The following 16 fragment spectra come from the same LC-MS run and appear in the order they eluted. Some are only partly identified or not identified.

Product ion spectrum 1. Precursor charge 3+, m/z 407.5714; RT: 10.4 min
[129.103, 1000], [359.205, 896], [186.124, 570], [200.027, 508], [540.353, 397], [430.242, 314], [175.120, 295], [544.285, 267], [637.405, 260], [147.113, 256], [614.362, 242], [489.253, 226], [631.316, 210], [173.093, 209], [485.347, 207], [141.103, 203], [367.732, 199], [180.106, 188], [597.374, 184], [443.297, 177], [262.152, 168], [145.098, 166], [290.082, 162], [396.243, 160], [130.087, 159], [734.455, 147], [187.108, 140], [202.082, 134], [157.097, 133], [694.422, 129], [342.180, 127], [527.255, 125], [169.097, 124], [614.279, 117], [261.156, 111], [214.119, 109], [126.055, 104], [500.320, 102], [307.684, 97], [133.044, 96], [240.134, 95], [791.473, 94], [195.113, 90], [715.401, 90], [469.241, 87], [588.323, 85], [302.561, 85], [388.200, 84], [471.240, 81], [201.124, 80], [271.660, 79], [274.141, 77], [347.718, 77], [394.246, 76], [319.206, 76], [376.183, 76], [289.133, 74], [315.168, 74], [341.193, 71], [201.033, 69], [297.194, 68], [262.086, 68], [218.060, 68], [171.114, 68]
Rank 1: [Carbamidomethyl]-GVTATPPPPAKK (prob. 0.60)
Identified fragments: 147.113 (y1) | 443.297 (y4) | 540.353 (y5) | 637.405 (y6) | 319.206 (y6²⁺) | 734.455 (y7) | 367.732 (y7²⁺) | 214.119 (b2) | 315.168 (b3) | 129.103 (y1-H2O) | 130.087 (y1-NH3) | 469.241 (b5-H2O) | 186.124 (a2) | 274.141 (internal TAT) | 297.194 (internal PAK) | 394.246 (internal PPAK)

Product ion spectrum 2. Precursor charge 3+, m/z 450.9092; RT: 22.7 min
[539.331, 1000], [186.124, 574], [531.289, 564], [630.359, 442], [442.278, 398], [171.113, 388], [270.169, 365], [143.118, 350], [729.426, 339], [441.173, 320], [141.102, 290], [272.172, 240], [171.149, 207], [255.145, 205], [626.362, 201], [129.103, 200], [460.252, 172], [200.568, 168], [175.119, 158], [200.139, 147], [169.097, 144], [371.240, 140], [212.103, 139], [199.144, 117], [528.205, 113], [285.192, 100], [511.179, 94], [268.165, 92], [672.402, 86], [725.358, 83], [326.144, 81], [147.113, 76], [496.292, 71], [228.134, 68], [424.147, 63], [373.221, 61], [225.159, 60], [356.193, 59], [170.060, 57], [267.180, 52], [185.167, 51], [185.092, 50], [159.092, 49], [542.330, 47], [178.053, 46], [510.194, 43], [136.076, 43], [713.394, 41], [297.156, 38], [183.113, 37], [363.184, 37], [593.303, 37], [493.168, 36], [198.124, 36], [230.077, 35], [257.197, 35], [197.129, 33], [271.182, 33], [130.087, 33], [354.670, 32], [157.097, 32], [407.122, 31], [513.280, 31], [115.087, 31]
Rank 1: [Carbamidomethyl]-KVPNNDSPAVPR (prob. 0.70)
Identified fragments: 175.119 (y1) | 272.172 (y2) | 371.240 (y3) | 442.278 (y4) | 539.331 (y5) | 270.169 (y5²⁺) | 626.362 (y6) | 186.124 (b1) | 285.192 (b2) | 496.292 (b4) | 725.358 (b6) | 363.184 (b6²⁺) | 255.145 (y2-NH3) | 267.180 (b2-H2O) | 268.165 (b2-NH3) | 183.113 (b3-NH3²⁺) | 593.303 (b5-NH3) | 297.156 (b5-NH3²⁺) | 354.670 (b6-NH3²⁺) | 257.197 (a2) | 141.102 (internal PA-CO) | 143.118 (internal AV-CO) | 157.097 (internal SP-CO) | 169.097 (internal PA) | 171.113 (internal AV) | 185.092 (internal SP) | 197.129 (internal VP) | 212.103 (internal PN) | 230.077 (internal ND) | 326.144 (internal PNN) | 441.173 (internal PNND) | 528.205 (internal PNNDS)

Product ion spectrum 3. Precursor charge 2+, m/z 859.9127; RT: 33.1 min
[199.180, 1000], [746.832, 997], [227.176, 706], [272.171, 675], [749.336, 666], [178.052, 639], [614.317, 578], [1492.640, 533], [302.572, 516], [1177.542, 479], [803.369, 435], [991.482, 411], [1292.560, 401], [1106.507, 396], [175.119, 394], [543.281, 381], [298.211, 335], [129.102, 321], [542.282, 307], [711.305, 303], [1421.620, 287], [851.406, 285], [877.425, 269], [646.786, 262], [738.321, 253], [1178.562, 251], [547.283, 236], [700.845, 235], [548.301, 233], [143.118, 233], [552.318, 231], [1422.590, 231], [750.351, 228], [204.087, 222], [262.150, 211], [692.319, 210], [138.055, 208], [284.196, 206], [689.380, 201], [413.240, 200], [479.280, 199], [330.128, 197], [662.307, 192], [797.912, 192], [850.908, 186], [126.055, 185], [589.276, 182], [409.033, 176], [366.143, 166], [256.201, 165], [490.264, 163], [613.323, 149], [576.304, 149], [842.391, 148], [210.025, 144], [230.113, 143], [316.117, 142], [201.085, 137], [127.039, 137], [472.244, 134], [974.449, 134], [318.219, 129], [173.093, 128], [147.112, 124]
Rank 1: LLAEDADNKSDE[Carbamidomethyl]VSR (prob. 0.45) / LLAEDADNKSD[Carbamidomethyl]EVSR (prob. 0.25)
Identified fragments, taking the likeliest candidate: 175.119 (y1) | 262.150 (y2) | 547.283 (y4) | 662.307 (y5) | 749.336 (y6) | 877.425 (y7) | 991.482 (y8) | 1106.507 (y9) | 1177.542 (y10) | 589.276 (y10²⁺) | 1292.560 (y11) | 646.786 (y11²⁺) | 1421.620 (y12) | 711.305 (y12²⁺) | 1492.640 (y13) | 746.832 (y13²⁺) | 803.369 (y14²⁺) | 227.176 (b2) | 298.211 (b3) | 542.282 (b5) | 613.323 (b6) | 842.391 (b8) | 974.449 (y8-NH3) | 738.321 (y13-NH3²⁺) | 199.180 (a2) | 850.908 (prec-H2O²⁺) | 851.406 (prec-NH3²⁺) | 173.093 (internal AE-CO) | 201.085 (internal AE)

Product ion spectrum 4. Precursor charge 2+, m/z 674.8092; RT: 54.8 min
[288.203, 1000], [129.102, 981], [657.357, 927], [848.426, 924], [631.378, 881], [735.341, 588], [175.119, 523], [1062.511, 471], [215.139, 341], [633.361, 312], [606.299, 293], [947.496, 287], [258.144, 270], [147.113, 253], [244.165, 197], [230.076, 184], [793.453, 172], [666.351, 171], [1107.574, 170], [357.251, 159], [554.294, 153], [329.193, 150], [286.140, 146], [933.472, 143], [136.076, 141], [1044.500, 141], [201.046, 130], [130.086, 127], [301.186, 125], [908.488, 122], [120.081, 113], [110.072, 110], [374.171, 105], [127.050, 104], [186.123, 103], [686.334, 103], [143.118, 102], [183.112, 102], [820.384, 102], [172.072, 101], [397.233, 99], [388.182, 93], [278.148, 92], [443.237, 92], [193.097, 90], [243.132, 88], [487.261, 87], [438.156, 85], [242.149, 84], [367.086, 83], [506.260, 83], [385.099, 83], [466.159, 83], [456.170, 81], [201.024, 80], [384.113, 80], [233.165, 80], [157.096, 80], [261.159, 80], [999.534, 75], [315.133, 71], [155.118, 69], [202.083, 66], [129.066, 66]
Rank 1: GDNN[Deamidated]VIEYNGPR (prob. 0.75) / GDN[Deamidated]NVIEYNGPR (prob. 0.20)
Identified fragments, taking the likeliest candidate: 175.119 (y1) | 329.193 (y3) | 443.237 (y4) | 606.299 (y5) | 735.341 (y6) | 848.426 (y7) | 947.496 (y8) | 384.113 (b4-H2O) | 385.099 (b4-NH3) | 136.076 (imm(Y))

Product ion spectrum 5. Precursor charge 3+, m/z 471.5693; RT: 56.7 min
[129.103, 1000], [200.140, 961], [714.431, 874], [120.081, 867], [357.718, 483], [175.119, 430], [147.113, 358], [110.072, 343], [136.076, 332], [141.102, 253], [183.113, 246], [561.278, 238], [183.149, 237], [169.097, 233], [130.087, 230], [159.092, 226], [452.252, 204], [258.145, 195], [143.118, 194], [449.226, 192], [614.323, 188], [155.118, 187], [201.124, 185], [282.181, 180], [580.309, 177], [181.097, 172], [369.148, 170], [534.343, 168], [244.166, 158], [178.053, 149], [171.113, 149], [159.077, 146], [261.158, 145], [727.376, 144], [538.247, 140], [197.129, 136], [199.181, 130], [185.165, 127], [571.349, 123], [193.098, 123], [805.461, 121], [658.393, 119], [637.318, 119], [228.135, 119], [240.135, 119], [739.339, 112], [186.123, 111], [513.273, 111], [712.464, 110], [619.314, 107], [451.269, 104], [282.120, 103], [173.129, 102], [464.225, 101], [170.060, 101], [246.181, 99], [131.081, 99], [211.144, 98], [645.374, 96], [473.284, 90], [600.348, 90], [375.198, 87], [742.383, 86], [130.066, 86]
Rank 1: [Carbamidomethyl]-SHSLQEIWNNK (prob. 0.65) / SH[Carbamidomethyl]SLQEIWNNK (prob. 0.10)
Identified fragments, taking the likeliest candidate: 147.113 (y1) | 261.158 (y2) | 131.081 (y2²⁺) | 375.198 (y3) | 561.278 (y4) | 282.120 (b2) | 369.148 (b3) | 739.339 (b6) | 129.103 (y1-H2O) | 130.087 (y1-NH3) | 464.225 (b4-H2O) | 110.072 (imm(H)) | 159.092 (imm(W))

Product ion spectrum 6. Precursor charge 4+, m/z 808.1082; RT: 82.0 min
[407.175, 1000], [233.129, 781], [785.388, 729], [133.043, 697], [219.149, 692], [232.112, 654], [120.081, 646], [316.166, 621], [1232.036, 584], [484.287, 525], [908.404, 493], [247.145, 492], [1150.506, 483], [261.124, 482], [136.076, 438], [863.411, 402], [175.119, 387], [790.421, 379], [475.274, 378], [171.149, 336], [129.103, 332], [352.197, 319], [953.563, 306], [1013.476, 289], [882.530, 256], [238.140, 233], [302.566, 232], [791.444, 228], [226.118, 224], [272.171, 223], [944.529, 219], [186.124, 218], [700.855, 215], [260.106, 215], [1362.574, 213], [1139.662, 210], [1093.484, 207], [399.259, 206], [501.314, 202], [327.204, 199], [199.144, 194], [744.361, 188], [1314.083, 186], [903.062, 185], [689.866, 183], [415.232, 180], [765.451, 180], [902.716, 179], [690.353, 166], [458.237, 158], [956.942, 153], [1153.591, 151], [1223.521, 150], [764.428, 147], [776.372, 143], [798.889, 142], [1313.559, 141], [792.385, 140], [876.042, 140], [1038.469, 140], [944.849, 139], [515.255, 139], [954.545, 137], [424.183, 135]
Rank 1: FVC[Carbamidomethyl]VPYYNC[Carbamidomethyl]NADTHTVEENPDLDGSRR via the M+1 peak (prob. 0.99)
Identified fragments: 175.119 (y1) | 475.274 (y4) | 238.140 (y4²⁺) | 352.197 (y6²⁺) | 458.237 (y8²⁺) | 515.255 (y9²⁺) | 744.361 (y13²⁺) | 863.411 (y15²⁺) | 1013.476 (y18²⁺) | 1093.484 (y19²⁺) | 1150.506 (y20²⁺) | 1232.036 (y21²⁺) | 1313.559 (y22²⁺) | 876.042 (y22³⁺) | 908.404 (y23³⁺) | 247.145 (b2) | 407.175 (b3) | 1223.521 (y21-NH3²⁺) | 219.149 (a2) | 232.112 (internal VC[Carbamidomethyl]-CO) | 233.129 (internal PY-CO) | 260.106 (internal VC[Carbamidomethyl]) | 261.124 (internal PY) | 120.081 (imm(F)) | 133.043 (imm(C(cam))) | 136.076 (imm(Y))

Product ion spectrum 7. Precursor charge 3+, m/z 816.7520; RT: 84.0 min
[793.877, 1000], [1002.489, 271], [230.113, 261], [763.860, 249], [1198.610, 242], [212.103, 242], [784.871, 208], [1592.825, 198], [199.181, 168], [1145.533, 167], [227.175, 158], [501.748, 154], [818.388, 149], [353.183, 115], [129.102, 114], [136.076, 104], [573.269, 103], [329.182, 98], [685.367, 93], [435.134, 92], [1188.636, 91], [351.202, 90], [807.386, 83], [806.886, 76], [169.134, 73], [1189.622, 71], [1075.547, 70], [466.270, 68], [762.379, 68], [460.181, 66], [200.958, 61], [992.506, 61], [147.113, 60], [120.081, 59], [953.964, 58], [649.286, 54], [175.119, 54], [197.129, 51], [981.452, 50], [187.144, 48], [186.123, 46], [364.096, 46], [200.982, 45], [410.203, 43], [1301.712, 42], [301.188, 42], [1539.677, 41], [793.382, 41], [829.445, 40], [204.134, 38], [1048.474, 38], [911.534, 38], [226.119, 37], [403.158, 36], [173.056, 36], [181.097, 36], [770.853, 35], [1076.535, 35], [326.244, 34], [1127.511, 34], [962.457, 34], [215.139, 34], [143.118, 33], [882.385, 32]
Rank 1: LLVVDPHEDGIIPTEPDDKSEK via the M+2 peak (prob. 0.90)
Identified fragments: 147.113 (y1) | 818.388 (y7) | 1048.474 (y9) | 1145.533 (y10) | 573.269 (y10²⁺) | 953.964 (y17²⁺) | 227.175 (b2) | 326.244 (b3) | 1075.547 (b10) | 1188.636 (b11) | 1301.712 (b12) | 129.102 (y1-H2O) | 1127.511 (y10-H2O) | 763.860 (y14-NH3²⁺) | 199.181 (a2)

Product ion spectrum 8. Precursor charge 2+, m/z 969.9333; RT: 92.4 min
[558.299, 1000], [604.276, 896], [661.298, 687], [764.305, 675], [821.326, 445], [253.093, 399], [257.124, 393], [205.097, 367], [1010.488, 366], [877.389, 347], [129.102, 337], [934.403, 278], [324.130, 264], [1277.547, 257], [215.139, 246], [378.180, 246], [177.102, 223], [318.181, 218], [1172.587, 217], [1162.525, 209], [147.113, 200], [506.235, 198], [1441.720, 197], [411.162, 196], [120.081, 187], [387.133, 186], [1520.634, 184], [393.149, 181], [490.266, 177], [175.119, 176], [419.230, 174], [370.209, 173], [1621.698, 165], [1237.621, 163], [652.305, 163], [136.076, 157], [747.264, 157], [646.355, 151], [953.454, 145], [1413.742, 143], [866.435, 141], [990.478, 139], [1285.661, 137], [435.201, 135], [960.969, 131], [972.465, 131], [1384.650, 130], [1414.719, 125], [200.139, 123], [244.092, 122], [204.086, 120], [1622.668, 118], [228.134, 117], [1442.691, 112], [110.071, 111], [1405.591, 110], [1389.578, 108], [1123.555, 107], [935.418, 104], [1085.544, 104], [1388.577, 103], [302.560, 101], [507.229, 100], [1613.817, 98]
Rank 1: GFITDQDD[Carbamidomethyl]IIC[Carbamidomethyl]PEC[Carbamidomethyl]AK (prob. 0.70)
Identified fragments: 147.113 (y1) | 378.180 (y3) | 507.229 (y4) | 604.276 (y5) | 764.305 (y6) | 877.389 (y7) | 990.478 (y8) | 1162.525 (y9) | 1277.547 (y10) | 1520.634 (y12) | 1621.698 (y13) | 205.097 (b2) | 318.181 (b3) | 419.230 (b4) | 129.102 (y1-H2O) | 200.139 (y2-H2O) | 972.465 (y8-H2O) | 1388.577 (y11-NH3) | 177.102 (a2) | 387.133 (internal C[Carbamidomethyl]PE) | 120.081 (imm(F)) | 1389.578 (y11-NH3 isotope)

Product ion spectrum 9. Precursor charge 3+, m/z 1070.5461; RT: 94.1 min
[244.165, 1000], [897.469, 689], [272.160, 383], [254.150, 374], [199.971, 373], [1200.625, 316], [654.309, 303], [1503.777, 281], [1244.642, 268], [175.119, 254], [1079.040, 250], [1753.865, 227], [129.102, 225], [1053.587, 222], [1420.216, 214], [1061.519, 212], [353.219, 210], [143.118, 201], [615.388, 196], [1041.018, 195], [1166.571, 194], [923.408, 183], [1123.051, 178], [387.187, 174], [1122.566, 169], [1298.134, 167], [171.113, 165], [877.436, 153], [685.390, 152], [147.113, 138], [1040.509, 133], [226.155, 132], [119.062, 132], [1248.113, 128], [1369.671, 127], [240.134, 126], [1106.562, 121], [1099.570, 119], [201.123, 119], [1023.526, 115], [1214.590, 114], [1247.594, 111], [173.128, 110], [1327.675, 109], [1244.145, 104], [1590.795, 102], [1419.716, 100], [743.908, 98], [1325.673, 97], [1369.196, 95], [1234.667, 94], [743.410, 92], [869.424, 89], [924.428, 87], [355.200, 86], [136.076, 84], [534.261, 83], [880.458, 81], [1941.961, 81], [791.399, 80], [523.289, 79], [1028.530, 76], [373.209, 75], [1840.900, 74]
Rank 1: GITVTSYSPLGSPSRPWQKPGDPDVINDPK via the M+1 peak (prob. 0.90)
Identified fragments: 147.113 (y1) | 244.165 (y2) | 685.390 (y6) | 897.469 (y8) | 1166.571 (y11) | 1023.526 (y18²⁺) | 1200.625 (y22²⁺) | 1244.145 (y23²⁺) | 1325.673 (y24²⁺) | 1369.196 (y25²⁺) | 1419.716 (y26²⁺) | 171.113 (b2) | 272.160 (b3) | 1503.777 (b15) | 129.102 (y1-H2O) | 226.155 (y2-H2O) | 880.458 (y8-NH3) | 1590.795 (y14-H2O) | 254.150 (b3-H2O) | 353.219 (b4-H2O) | 791.399 (b8-H2O) | 143.118 (a2) | 173.128 (internal TV-CO) | 201.123 (internal TV) | 355.200 (internal SPLG) | 654.309 (internal PDVIND) | 136.076 (imm(Y)) | 1244.642 (y23²⁺ isotope) | 1420.216 (y26²⁺ isotope)

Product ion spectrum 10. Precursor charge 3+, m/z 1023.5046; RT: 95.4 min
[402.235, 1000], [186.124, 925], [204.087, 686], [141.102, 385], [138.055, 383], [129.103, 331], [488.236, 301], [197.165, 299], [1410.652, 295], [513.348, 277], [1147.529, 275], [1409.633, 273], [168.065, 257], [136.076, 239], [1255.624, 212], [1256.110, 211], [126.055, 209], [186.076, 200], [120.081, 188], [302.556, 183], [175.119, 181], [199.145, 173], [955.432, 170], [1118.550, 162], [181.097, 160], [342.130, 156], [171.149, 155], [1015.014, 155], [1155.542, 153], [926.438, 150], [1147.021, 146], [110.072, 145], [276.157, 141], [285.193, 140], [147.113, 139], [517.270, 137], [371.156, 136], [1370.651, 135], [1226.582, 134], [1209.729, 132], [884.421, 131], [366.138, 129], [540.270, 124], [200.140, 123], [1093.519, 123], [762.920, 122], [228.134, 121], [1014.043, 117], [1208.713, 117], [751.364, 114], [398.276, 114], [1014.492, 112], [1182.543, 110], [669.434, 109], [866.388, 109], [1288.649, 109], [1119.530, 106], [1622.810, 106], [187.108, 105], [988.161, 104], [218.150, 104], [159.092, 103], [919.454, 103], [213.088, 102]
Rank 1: VVETEPSPYC[Carbamidomethyl]IVAPDTVIHC[Carbamidomethyl]DGDPIKR via the M+1 peak (prob. 0.60)
Identified fragments: 175.119 (y1) | 513.348 (y4) | 1622.810 (y14) | 1255.624 (y22²⁺) | 1370.651 (y24²⁺) | 199.145 (b2) | 200.140 (y3-NH3²⁺) | 540.270 (b5-H2O) | 171.149 (a2) | 110.072 (imm(H)) | 136.076 (imm(Y))

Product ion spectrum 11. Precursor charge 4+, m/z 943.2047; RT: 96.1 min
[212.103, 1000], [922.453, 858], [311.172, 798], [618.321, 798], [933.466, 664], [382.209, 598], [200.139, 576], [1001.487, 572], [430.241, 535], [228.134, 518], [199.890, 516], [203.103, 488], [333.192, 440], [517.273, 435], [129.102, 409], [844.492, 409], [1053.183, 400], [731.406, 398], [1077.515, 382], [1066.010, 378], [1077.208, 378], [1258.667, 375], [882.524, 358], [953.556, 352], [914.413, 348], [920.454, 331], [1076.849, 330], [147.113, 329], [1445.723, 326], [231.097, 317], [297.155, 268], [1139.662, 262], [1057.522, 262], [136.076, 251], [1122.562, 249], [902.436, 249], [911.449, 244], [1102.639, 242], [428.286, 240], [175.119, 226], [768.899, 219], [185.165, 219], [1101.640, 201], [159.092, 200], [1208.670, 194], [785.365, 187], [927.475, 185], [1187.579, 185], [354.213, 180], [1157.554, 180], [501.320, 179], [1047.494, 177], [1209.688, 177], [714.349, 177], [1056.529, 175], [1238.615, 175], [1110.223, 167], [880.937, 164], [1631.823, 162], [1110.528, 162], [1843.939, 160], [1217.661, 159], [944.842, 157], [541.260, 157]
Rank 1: TEPNVAPETKEEAEIEGTPTEEEPKELTLDEWK via the M+1 peak (prob. 0.90)
Identified fragments: 147.113 (y1) | 333.192 (y2) | 1258.667 (y10) | 922.453 (y15²⁺) | 1001.487 (y17²⁺) | 1066.010 (y18²⁺) | 1076.849 (y28³⁺) | 231.097 (b2) | 541.260 (b5) | 129.102 (y1-H2O) | 203.103 (a2) | 311.172 (internal PNV) | 382.209 (internal PNVA) | 159.092 (imm(W))

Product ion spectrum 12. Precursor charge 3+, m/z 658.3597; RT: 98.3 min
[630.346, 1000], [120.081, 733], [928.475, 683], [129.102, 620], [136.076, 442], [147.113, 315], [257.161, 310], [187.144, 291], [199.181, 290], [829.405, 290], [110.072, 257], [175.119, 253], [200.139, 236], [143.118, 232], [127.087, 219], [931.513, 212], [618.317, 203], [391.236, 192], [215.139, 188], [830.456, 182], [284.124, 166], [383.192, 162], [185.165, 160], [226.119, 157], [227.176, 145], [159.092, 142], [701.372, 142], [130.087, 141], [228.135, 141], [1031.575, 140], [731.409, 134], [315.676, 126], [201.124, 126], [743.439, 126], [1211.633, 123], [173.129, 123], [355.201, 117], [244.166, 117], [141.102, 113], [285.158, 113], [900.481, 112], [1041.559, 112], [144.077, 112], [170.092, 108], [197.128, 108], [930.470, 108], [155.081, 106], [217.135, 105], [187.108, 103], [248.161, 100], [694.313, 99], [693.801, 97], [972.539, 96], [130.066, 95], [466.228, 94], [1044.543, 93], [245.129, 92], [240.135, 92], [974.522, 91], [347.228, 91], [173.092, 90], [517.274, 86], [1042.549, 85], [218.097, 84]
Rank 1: TLDDRDLVITSLPGEVTK via the M+1 peak (prob. 0.99)
Identified fragments: 147.113 (y1) | 248.161 (y2) | 347.228 (y3) | 630.346 (y6) | 315.676 (y6²⁺) | 830.456 (y8) | 931.513 (y9) | 215.139 (b2) | 829.405 (b7) | 928.475 (b8) | 1041.559 (b9) | 129.102 (y1-H2O) | 130.087 (y1-NH3) | 197.128 (b2-H2O) | 1211.633 (b11-H2O) | 187.144 (a2) | 900.481 (a8) | 284.124 (internal PGE) | 355.201 (internal SLPG) | 383.192 (internal PGEV)

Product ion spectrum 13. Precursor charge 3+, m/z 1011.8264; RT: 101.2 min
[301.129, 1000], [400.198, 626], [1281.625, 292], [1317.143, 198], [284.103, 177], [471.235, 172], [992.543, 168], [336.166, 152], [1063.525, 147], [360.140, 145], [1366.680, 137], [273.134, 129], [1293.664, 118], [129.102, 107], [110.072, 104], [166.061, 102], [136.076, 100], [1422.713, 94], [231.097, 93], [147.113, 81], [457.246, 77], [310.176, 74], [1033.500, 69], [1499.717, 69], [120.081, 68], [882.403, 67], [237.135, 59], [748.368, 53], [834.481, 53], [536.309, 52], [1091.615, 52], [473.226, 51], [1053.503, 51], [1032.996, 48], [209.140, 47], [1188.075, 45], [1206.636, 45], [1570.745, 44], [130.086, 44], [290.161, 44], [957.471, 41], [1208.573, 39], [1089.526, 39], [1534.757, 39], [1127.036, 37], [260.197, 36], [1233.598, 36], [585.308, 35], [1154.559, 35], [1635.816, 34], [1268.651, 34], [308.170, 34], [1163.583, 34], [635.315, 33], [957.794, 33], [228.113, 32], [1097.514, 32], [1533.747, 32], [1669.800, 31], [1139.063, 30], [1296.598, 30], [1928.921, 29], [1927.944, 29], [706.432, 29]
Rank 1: YHVAPSALEHYETSLRDPAFYQFYK via the M+1 peak (prob. 0.99)
Identified fragments: 147.113 (y1) | 310.176 (y2) | 457.246 (y3) | 585.308 (y4) | 748.368 (y5) | 1063.525 (y8) | 1534.757 (y12) | 1635.816 (y13) | 1032.996 (y16²⁺) | 1097.514 (y17²⁺) | 1281.625 (y21²⁺) | 1317.143 (y22²⁺) | 1366.680 (y23²⁺) | 301.129 (b2) | 400.198 (b3) | 471.235 (b4) | 129.102 (y1-H2O) | 130.086 (y1-NH3) | 273.134 (a2) | 209.140 (internal HV-CO) | 231.097 (internal ET) | 237.135 (internal HV) | 308.170 (internal HVA) | 635.315 (internal PSALEH) | 110.072 (imm(H)) | 120.081 (imm(F)) | 136.076 (imm(Y)) | 1033.500 (y16²⁺ isotope)

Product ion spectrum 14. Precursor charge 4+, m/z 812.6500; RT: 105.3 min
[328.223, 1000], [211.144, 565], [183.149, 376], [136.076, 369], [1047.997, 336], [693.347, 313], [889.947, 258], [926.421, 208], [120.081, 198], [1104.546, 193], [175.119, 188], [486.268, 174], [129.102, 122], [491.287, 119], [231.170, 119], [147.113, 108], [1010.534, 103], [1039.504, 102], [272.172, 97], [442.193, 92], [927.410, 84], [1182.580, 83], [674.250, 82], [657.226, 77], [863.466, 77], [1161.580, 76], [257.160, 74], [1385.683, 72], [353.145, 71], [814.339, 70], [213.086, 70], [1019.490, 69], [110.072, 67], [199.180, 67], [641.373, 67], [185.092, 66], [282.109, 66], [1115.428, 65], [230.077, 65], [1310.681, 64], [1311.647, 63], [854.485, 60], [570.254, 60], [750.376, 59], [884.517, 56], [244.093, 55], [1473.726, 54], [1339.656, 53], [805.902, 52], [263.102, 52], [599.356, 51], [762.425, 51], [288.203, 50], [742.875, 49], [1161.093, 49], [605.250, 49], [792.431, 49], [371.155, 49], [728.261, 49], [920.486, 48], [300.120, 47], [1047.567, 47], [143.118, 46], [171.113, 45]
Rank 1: DPSAAQGGEIILGGSDPAHYKGDFTYLPVDR via the M+1 peak (prob. 0.99)
Identified fragments: 175.119 (y1) | 486.268 (y4) | 599.356 (y5) | 762.425 (y6) | 863.466 (y7) | 1010.534 (y8) | 1182.580 (y10) | 1310.681 (y11) | 1473.726 (y12) | 805.902 (y13²⁺) | 889.947 (y15²⁺) | 1019.490 (y18²⁺) | 1047.997 (y19²⁺) | 1104.546 (y20²⁺) | 1161.093 (y21²⁺) | 213.086 (b2) | 300.120 (b3) | 371.155 (b4) | 442.193 (b5) | 570.254 (b6) | 926.421 (b10) | 1039.504 (b11) | 282.109 (b3-H2O) | 353.145 (b4-H2O) | 185.092 (a2) | 143.118 (internal LG-CO) | 171.113 (internal LG) | 183.149 (internal LP-CO) | 211.144 (internal LP) | 244.093 (internal GGE) | 263.102 (internal DF) | 110.072 (imm(H)) | 120.081 (imm(F)) | 136.076 (imm(Y))

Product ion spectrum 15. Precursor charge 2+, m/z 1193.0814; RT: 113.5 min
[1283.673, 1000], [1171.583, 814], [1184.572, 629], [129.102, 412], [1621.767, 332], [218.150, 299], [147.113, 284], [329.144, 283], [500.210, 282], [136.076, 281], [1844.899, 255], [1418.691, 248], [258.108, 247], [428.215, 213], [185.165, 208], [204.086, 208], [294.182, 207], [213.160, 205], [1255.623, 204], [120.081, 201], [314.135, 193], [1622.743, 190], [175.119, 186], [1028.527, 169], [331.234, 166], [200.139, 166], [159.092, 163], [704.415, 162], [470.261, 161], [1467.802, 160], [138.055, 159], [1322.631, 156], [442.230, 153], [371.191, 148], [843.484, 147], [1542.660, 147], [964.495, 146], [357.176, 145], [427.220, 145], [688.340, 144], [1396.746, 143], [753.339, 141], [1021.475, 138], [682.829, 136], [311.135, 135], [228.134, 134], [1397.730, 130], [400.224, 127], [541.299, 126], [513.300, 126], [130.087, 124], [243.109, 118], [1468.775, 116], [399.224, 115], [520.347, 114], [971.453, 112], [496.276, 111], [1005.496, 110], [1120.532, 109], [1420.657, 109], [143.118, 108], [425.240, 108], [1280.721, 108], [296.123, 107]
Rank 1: [Carbamyl]-AQQELEEAEERADLAEQAIAK (prob. 0.40)
Identified fragments: 147.113 (y1) | 218.150 (y2) | 331.234 (y3) | 843.484 (y8) | 243.109 (b2) | 500.210 (b4) | 1542.660 (b13) | 129.102 (y1-H2O) | 130.087 (y1-NH3) | 200.139 (y2-H2O) | 513.300 (y5-NH3) | 1184.572 (prec-NH3²⁺)

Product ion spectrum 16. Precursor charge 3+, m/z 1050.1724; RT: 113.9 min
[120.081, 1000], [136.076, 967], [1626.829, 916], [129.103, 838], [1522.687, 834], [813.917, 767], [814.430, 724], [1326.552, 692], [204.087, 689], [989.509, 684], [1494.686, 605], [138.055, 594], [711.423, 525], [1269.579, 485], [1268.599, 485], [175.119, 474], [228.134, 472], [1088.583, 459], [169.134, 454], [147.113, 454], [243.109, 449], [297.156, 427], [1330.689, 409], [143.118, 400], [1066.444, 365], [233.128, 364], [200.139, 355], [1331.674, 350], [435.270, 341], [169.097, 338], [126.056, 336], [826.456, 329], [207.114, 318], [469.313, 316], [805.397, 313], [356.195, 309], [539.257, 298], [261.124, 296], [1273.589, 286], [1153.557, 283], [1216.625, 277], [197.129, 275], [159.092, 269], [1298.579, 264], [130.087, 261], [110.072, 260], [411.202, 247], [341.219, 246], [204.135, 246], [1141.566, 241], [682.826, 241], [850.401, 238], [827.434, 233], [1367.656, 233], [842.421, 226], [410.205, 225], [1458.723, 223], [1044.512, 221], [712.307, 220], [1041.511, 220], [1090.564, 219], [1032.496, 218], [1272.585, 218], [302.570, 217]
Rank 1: [Carbamidomethyl]-SFGTEDRDTPYPVPAQNQVYDYILFR (prob. 0.30) / SFGTE[Carbamidomethyl]DRDTPYPVPAQNQVYDYILFR (prob. 0.10) / SFGTEDRD[Carbamidomethyl]TPYPVPAQNQVYDYILFR (prob. 0.10) / SFGTED[Carbamidomethyl]RDTPYPVPAQNQVYDYILFR (prob. 0.10)
Identified fragments, taking the likeliest candidate: 175.119 (y1) | 435.270 (y3) | 711.423 (y5) | 826.456 (y6) | 989.509 (y7) | 1088.583 (y8) | 1216.625 (y9) | 1330.689 (y10) | 1458.723 (y11) | 1626.829 (y13) | 813.917 (y13²⁺) | 1066.444 (b9) | 1326.552 (b11) | 712.307 (b12²⁺) | 1522.687 (b13) | 805.397 (y13-NH3²⁺) | 1141.566 (y19-NH3²⁺) | 1494.686 (a13) | 1044.512 (prec-NH3³⁺) | 297.156 (internal PAQ) | 539.257 (internal PAQNQ) | 120.081 (imm(F)) | 136.076 (imm(Y))

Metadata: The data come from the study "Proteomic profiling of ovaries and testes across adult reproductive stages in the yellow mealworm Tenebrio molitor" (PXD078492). Sample species: Tenebrio molitor. Conditions of this sample: material: ovary; time: 1 days post-eclosion. For digestion, trypsin was used. MS2 spectra: HCD, acquired on Q Exactive HF.